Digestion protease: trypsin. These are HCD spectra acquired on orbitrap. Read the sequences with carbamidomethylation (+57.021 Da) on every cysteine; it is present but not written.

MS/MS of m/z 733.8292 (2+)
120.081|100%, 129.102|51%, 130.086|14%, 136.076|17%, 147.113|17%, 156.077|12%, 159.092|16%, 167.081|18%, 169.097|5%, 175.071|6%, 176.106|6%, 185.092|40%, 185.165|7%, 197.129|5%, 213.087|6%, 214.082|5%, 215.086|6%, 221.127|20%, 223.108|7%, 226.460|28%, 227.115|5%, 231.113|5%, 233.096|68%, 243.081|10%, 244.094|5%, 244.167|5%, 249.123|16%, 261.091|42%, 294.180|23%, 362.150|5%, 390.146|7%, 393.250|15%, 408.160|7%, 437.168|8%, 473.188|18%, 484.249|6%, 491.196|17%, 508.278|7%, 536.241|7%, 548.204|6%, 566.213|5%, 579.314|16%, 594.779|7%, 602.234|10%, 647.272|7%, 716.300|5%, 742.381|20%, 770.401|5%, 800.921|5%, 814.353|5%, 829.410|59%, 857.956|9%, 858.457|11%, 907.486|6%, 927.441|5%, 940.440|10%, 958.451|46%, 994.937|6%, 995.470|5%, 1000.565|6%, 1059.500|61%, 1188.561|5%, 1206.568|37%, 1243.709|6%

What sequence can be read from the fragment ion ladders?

A precursor at m/z 733.8292 with charge 2+ means a neutral mass of 1465.644 Da.

Take water plus a proton (19.018) as the start and read the y series from the C-terminus:
y1 147.113: +128.095 = K
y2 294.180: +147.067 = F
y3 393.250: +99.070 = V
y4 508.278: +115.028 = D
y5 579.314: +71.036 = A
y6 742.381: +163.067 = Y
y7 829.410: +87.029 = S
y8 958.451: +129.041 = E
y9 1059.500: +101.049 = T
y10 1206.568: +147.068 = F
Spacing between the final y ion and MH+: 260.08 = possibly E + M

b ladder as read from the N-terminus, with a proton (1.007) as the base:
b2 261.091: +260.084 = possibly E + M
b3 408.160: +147.069 = F

Together the steps give (260.084 Da)FTESYADVFK, with each open stretch written as its mass.

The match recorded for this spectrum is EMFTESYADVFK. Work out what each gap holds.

Gap 260.084 -> EM (260.083)
Its calculated mass is 1465.644 Da, and the precursor gives 1465.644.

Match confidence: confident
Identified fragments:
120.081 imm. F
129.102 y1-H2O+
130.086 y1-NH3+
136.076 imm. Y
147.113 y1+
221.127 int FT-CO
231.113 int FT-H2O
233.096 a2+
243.081 b2-H2O+
249.123 int FT
261.091 b2+
294.180 y2+
390.146 b3-H2O+
393.250 y3+
408.160 b3+
437.168 int SYAD
491.196 b4-H2O+
508.278 y4+
579.314 y5+
594.779 y10-H2O++
742.381 y6+
829.410 y7+
940.440 y8-H2O+
958.451 y8+
1059.500 y9+
1188.561 y10-H2O+
1206.568 y10+